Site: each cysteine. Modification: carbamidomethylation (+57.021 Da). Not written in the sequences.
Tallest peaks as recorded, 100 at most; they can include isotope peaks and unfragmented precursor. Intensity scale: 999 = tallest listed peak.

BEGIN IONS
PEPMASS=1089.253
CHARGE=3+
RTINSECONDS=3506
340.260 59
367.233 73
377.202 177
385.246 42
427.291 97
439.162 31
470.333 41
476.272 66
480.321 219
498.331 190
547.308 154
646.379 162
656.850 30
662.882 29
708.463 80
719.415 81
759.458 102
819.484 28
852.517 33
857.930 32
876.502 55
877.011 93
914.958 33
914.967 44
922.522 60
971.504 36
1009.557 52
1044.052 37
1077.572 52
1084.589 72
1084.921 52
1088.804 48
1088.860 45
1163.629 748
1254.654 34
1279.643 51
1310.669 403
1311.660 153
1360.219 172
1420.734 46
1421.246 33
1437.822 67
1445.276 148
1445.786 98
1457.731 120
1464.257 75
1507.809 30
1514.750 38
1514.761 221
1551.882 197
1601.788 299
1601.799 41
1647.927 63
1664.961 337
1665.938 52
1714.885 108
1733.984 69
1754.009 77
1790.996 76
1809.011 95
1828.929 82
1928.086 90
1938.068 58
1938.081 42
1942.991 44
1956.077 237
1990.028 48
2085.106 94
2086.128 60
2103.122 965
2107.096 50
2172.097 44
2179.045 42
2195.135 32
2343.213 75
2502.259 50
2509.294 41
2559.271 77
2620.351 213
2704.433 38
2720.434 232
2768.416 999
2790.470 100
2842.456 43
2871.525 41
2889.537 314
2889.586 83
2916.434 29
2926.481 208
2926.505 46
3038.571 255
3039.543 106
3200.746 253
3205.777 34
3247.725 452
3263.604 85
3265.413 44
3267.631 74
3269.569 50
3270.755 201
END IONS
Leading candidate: LILSAPLGSNKTEINLSGFM[Oxidation]PGSYIVAVETK (prob. 0.99)
Molecular formula: C147H241N35O46S
Calculated mass: 3264.7316 Da
Share of listed intensity explained: 70%
Bonds covered: 21 of 30
From protein: T9SS C-terminal target domain-containing protein (D1632_17685, A0A3M7L5X6)
Location: 237-267
Organism: Chryseobacterium nematophagum
Stretches of unproven order: P6-L7, G8-S9, N10-K11, T12-E13, P21-G22, E29-K31
What each peak is:
y3 +ETK: 377.202
y4 +V: 476.272
y5 +A: 547.308
y6 +V: 646.379
y7 +I: 759.458
y8 +Y: 922.522
y9 +S: 1009.557
y11 +PG: 1163.629
y12 +M[Oxidation]: 1310.669
y13 +F: 1457.731
y14 +G: 1514.761
y15 +S: 1601.788
y16 +L: 1714.885
y16^2+: 857.930
y17 +N: 1828.929
y17^2+: 914.958
y18^2+ +I: 971.504
y20 +TE: 2172.097
y24^2+: 1279.643
y26 +PL: 2768.416
y28 +SA: 2926.481
b3 +LIL: 340.260
b4 +S: 427.291
b5 +A: 498.331
b7 +PL: 708.463
b9 +GS: 852.517
b13^2+: 662.882
b14 +I: 1437.822
b14^2+: 719.415
b15 +N: 1551.882
b16 +L: 1664.961
b17^2+ +S: 876.502
b18 +G: 1809.011
b19 +F: 1956.077
b20 +M[Oxidation]: 2103.122
b25: 2620.351
b26^2+ +V: 1360.219
b27 +A: 2790.470
b28 +V: 2889.537
b28^2+: 1445.276
y26-64: 2704.433
b5-18: 480.321
b16-17: 1647.927
b17-18: 1733.984
b18-18: 1790.996
b19-18: 1938.068
b20-18: 2085.106
b28-18: 2871.525
a5: 470.333
a19: 1928.086
internal-ILSA: 385.246
internal-SGFM[Oxidation]: 439.162
b28^2+ isotope: 1445.786

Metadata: Sample source (organism): Chryseobacterium nematophagum. The sample: material: culture supernatant (secreted proteins); genotype: wild type; time: overnight culture; extract: TCA precipitation. Digest: trypsin. MS used: timsTOF HT.